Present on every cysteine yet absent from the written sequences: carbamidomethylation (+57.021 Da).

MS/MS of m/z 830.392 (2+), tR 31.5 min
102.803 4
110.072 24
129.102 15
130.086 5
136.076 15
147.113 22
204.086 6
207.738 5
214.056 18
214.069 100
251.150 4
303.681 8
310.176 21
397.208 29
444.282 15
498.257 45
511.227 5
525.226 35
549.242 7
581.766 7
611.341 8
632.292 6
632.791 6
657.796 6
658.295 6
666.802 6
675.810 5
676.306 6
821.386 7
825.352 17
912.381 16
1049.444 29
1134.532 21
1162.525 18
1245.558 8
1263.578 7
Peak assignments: 110.072 [H immonium]; 129.102 [y1-H2O]; 130.086 [y1-NH3]; 136.076 [Y immonium]; 147.113 [y1]; 251.150 [internal HI]; 310.176 [y2]; 397.208 [y3]; 498.257 [y4]; 525.226 [b8^2+]; 549.242 [b4]; 581.766 [b9^2+]; 611.341 [y5]; 632.292 [b10^2+]; 632.791 [b10^2+ isotope]; 666.802 [b11-H2O^2+]; 675.810 [b11^2+]; 676.306 [b11^2+ isotope]; 821.386 [precursor-H2O^2+]; 825.352 [b6]; 912.381 [b7]; 1049.444 [b8]; 1134.532 [a9]; 1162.525 [b9]; 1245.558 [b10-H2O]; 1263.578 [b10]
Proposed peptide: YNRDFESHITSYK
Match confidence: almost certain
Competing matches: none in contention
Share of listed intensity explained: 69%
Bond coverage: 8 of 12

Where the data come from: Recorded for this sample: material: SDS-PAGE gel band of immunoprecipitate; treatment: immunoprecipitation with monoclonal antibody; extract: antibody pull-down, in-gel digest. Proteins were cut into peptides with trypsin. Tandem mass spectra were obtained by HCD.